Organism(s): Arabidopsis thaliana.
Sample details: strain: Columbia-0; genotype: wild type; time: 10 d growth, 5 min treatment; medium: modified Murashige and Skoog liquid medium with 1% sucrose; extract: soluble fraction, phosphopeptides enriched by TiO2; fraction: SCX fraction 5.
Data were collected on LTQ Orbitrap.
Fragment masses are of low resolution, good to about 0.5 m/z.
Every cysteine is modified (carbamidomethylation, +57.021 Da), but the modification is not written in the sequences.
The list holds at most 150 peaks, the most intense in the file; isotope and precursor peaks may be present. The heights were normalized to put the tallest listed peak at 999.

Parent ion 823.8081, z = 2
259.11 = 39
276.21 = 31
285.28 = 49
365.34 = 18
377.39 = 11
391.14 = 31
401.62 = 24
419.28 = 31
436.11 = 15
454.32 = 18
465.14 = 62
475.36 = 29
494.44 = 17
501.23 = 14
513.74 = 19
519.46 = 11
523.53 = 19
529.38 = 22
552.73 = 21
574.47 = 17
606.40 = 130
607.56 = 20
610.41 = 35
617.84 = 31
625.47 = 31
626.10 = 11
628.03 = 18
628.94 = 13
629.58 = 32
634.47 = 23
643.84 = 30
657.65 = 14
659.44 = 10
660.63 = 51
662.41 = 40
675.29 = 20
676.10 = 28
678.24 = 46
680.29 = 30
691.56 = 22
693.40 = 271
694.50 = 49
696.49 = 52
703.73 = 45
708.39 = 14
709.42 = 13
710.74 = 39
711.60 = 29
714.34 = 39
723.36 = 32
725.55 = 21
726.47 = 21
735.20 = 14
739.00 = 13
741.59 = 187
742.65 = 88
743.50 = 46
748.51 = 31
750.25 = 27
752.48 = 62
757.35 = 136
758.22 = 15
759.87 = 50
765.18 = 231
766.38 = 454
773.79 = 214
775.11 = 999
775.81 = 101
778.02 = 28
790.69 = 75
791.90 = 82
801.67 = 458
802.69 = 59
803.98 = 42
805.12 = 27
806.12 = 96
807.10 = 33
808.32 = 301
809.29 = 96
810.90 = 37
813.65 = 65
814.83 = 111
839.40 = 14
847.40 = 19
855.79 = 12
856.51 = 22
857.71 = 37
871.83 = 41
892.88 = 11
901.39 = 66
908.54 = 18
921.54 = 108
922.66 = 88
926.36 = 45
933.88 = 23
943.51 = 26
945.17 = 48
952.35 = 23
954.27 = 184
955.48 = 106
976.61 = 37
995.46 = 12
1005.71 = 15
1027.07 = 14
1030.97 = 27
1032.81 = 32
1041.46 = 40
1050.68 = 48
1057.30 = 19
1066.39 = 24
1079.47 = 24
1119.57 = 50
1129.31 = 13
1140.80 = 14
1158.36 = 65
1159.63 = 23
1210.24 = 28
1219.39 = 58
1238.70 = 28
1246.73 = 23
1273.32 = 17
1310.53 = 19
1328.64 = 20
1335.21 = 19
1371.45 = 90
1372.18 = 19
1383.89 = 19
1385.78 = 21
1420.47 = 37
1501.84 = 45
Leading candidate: AGGDES[+79.9663]EIDSSQDEK [confident, 99%]
Formula: C60H96N17O35P | Taxon: Arabidopsis thaliana | Stretches of unproven order: A1-E7, S11-Q12, E14-K15
Identified fragments: y2-NH3 = 259.11; y2 = 276.21; y3 = 391.14; y5 = 606.40; y5 iso1 = 607.56; y6 = 693.40; y6 iso1 = 694.50; b8-H3PO4 = 741.59; b8-H3PO4 iso1 = 742.65; prec-H3PO4^2 = 775.11; y7 = 808.32; y7 iso1 = 809.29; prec-H2O^2 = 814.83; b9-H3PO4 = 856.51; y8 = 921.54; b10-H3PO4 = 943.51; b9 = 954.27; b10 = 1041.46; y10-H3PO4 = 1119.57; b12-H3PO4 = 1158.36; b13 = 1371.45; y13-H3PO4 = 1420.47